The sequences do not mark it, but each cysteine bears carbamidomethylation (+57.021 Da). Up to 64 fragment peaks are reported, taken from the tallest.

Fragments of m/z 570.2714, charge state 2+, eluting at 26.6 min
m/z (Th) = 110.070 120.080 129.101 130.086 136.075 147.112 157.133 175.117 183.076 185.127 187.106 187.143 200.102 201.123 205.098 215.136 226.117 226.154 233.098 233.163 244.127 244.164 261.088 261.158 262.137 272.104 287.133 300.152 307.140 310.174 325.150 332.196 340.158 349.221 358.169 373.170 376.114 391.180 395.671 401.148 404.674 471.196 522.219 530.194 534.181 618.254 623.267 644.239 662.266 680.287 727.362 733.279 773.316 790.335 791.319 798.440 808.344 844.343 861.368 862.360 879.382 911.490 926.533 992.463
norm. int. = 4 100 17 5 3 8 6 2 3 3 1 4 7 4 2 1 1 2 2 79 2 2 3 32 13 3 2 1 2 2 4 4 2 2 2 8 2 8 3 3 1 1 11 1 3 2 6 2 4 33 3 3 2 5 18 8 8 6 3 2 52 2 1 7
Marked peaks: 120.08 is F immonium, 129.10 is y1-H2O, 130.09 is y1-NH3, 147.11 is y1, 157.13 is internal-LA-CO, 185.13 is internal-LA, 200.10 is internal-AQ, 233.16 is a2, 244.13 is y2-H2O, 261.09 is internal-ME, 261.16 is b2, 262.14 is y2, 287.13 is internal-QGT, 332.20 is b3, 358.17 is internal-AQGT, 373.17 is y3-H2O, 376.11 is internal-MED, 391.18 is y3, 395.67 is y7-H2O++, 404.67 is y7++, 522.22 is y4, 623.27 is y5, 680.29 is y6, 790.34 is y7-H2O, 791.32 is y7-NH3, 808.34 is y7, 861.37 is b8-NH3, 862.36 is y8-NH3, 879.38 is y8, 992.46 is y9
Proposed peptides: {"FLAQGTMEDK": "99%"}
Mods: none
Theoretical neutral mass: 1138.5329 Da
Matched intensity: 84%
Bonds covered: 9 of 9
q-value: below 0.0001
Protein match: Transcriptional regulator ATRX (ATRX, P46100)
Organism: Homo sapiens
Order not shown by the fragments: none

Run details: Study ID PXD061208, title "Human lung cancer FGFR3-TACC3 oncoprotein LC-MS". The biological material was derived from Homo sapiens. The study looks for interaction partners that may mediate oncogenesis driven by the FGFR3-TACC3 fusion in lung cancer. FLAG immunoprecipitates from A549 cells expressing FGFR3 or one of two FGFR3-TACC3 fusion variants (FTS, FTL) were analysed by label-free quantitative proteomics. Conditions of this sample: strain: A549; material: cell lysate immunoprecipitate; extract: anti-FLAG immunoprecipitation. Cleavage enzyme: trypsin. Fragmentation: HCD; instrument: Orbitrap Exploris 480.